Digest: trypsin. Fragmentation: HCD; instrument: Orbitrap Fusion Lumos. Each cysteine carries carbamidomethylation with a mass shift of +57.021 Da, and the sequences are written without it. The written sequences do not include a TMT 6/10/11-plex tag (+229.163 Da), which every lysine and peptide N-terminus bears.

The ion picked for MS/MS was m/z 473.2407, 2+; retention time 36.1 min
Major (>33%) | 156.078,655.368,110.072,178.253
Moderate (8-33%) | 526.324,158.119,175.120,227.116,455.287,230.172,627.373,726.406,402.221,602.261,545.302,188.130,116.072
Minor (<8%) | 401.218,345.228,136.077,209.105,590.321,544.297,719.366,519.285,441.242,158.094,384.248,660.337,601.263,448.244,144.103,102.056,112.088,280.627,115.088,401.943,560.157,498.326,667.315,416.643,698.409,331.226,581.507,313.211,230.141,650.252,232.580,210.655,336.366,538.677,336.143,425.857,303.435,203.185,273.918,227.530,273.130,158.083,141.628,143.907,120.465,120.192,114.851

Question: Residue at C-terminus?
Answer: That is histidine (H).

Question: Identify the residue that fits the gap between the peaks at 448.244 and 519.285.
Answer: gap=71.041; residue=alanine (A); residue mass=71.037

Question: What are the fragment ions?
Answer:
ion	m/z
y1+	156.08
b5-CH4SO+	655.37
immonium H	110.07
b4-CH4SO+	526.32
y2+	227.12
b3-CH4SO+	455.29
cleaved tag	230.17
b6-CH4SO+	726.41
y2-H2O+	209.11
b4+	590.32
b5+	719.37
b3+	519.29
precursor-CH4SO++	441.24
b2-CH4SO+	384.25
b2+	448.24
immonium E	102.06

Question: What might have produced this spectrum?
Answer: M(ox)AAAEAH, high

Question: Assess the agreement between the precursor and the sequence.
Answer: The deviation from the calculated m/z of 473.2367 is +8.4 ppm.

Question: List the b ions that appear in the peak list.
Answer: b2, b3, b4 and b5.